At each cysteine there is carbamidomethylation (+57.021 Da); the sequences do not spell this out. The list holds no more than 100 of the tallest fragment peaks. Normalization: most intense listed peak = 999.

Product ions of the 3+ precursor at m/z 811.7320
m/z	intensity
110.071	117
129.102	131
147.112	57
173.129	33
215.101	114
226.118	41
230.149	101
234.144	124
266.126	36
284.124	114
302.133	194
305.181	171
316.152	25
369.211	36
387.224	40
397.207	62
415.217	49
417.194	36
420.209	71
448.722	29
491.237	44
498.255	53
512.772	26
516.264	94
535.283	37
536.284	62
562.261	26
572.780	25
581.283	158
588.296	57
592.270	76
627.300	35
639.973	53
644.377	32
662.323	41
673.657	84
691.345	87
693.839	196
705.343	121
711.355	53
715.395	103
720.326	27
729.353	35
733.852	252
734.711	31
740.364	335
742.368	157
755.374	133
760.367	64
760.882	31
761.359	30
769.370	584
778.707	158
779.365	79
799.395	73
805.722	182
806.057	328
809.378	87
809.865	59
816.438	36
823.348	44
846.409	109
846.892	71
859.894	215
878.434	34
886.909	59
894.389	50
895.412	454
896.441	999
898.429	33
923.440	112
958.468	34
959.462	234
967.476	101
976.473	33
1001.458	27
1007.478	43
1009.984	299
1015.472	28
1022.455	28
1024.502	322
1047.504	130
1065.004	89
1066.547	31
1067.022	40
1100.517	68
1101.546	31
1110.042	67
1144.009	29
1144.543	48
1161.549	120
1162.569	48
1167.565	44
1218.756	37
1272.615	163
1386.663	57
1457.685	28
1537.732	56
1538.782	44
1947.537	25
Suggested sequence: VDSLTKATCAPQHGAPGPGPADASK
Match confidence: near certain
PTMs: only the fixed ones
Chemical formula: C102H165N31O36S
Theoretical neutral mass: 2432.1754 Da
Protein: Filamin-A (FLNA, P21333)
Measured neutral mass: 2432.174 Da
Fragment ions:
147.112 → y1
234.144 → y2
305.181 → y3
420.209 → y4
491.237 → y5
588.296 → y6
742.368 → y8
799.395 → y9
896.441 → y10
448.722 → y10(2+)
967.476 → y11
1024.502 → y12
1161.549 → y13
581.283 → y13(2+)
1386.663 → y15
693.839 → y15(2+)
729.353 → y16(2+)
809.378 → y17(2+)
859.894 → y18(2+)
895.412 → y19(2+)
959.462 → y20(2+)
1009.984 → y21(2+)
711.355 → y22(3+)
1110.042 → y23(2+)
740.364 → y23(3+)
1167.565 → y24(2+)
778.707 → y24(3+)
215.101 → b2
302.133 → b3
415.217 → b4
516.264 → b5
715.395 → b7
816.438 → b8
976.473 → b9
1047.504 → b10
572.780 → b11(2+)
1272.615 → b12
705.343 → b13(2+)
733.852 → b14(2+)
1537.732 → b15
769.370 → b15(2+)
846.409 → b17(2+)
923.440 → b19(2+)
1007.478 → b21(2+)
1065.004 → b22(2+)
1100.517 → b23(2+)
129.102 → y1-H2O
627.300 → y7-H2O
878.434 → y10-H2O
1144.543 → y13-NH3
886.909 → y19-NH3(2+)
1001.458 → y21-NH3(2+)
284.124 → b3-H2O
397.207 → b4-H2O
498.255 → b5-H2O
958.468 → b9-H2O
760.367 → b15-H2O(2+)
387.224 → a4
805.722 → precursor-H2O(3+)
806.057 → precursor-NH3(3+)
226.118 → internal PQ
230.149 → internal TK
266.126 → internal QH
417.194 → internal DSLT
110.071 → imm(H)

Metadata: This sample is of Homo sapiens origin. Fragmented using HCD.